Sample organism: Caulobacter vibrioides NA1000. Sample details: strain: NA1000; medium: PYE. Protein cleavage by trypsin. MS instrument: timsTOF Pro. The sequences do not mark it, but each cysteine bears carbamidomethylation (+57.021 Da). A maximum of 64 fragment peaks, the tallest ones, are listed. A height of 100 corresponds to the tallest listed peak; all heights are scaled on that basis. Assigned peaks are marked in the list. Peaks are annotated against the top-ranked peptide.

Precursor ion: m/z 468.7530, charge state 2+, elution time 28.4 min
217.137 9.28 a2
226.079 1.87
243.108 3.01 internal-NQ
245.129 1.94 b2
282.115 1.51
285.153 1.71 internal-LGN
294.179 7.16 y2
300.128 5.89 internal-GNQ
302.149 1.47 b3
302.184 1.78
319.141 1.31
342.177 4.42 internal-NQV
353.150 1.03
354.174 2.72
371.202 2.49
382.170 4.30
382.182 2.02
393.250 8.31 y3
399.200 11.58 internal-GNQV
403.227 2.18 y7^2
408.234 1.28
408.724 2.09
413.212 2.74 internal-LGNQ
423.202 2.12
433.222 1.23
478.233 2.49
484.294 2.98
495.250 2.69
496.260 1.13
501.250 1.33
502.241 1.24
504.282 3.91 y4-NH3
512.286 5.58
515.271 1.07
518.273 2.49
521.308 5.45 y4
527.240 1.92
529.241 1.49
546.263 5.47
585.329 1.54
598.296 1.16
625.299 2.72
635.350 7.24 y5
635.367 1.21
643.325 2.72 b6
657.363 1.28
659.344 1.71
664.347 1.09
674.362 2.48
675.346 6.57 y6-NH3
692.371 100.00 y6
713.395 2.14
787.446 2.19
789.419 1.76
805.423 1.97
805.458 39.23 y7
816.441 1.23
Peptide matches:
1) MLGNQVFK, firm
Modifications: none
Molecular formula: C42H69N11O11S
Calculated mass: 935.4899 Da
Precursor error: +1.7 ppm
Bonds covered: 6 of 7
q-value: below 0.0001
Protein: Beta-ketoacyl-[acyl-carrier-protein] synthase III (fabH, Q9A8I4)
Position in protein: 212-219
Organism: Caulobacter vibrioides
Measured neutral mass: 935.491 Da
Residues whose order the peaks leave open: F7-K8